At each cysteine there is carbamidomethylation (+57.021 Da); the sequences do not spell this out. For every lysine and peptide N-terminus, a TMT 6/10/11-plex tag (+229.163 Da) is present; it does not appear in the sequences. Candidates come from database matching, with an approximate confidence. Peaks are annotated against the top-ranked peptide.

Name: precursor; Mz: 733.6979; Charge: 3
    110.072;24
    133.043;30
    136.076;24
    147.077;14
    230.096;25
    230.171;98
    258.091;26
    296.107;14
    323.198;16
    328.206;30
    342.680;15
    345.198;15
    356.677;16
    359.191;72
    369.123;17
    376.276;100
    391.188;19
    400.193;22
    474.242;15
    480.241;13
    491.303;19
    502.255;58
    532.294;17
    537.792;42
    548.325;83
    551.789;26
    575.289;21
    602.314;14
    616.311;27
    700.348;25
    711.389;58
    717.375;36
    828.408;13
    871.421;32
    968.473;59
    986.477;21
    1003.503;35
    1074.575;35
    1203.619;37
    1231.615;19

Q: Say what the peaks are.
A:
- y1, 376.276
- y2, 491.303
- y3, 548.325
- y4, 711.389
- y5, 871.421
- y6, 968.473
- b1, 345.198
- b4, 717.375
- b4²⁺, 359.191
- b7, 1003.503
- b7²⁺, 502.255
- b8²⁺, 551.789
- b9, 1231.615
- b9²⁺, 616.311
- b4-NH3, 700.348
- b5-NH3, 828.408
- b7-NH3, 986.477
- a9, 1203.619
- int. PC-CO, 230.096
- int. PC, 258.091
- imm C(cam), 133.043
- imm Y, 136.076
- tag ion, 230.171

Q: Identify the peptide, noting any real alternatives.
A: DRTN[Deamidated]QTGVEPCYGDK
Certainty: 99%